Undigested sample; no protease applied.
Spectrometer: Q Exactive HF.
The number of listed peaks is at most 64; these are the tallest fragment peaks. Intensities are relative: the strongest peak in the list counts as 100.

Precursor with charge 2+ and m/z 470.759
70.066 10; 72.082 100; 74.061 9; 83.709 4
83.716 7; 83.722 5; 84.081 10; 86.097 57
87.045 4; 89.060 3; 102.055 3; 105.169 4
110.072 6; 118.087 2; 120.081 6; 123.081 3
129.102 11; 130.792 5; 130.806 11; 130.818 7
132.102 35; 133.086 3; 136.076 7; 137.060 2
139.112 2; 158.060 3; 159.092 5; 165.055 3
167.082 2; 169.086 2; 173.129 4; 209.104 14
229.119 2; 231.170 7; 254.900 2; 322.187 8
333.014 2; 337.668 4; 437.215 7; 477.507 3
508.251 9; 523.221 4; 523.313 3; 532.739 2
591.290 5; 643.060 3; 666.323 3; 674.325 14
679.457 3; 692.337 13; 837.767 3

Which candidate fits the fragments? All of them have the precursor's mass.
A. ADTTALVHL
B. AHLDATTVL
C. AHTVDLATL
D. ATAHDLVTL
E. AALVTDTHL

Candidate B: AHLDATTVL.

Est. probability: 0.99
Peak assignments:
72.082,imm(V)
74.061,imm(T)
86.097,imm(L/I)
110.072,imm(H)
132.102,y1
209.104,b2
229.119,int. LD
231.170,y2
322.187,b3
437.215,b4
508.251,b5
591.290,b6-H2O
692.337,b7-H2O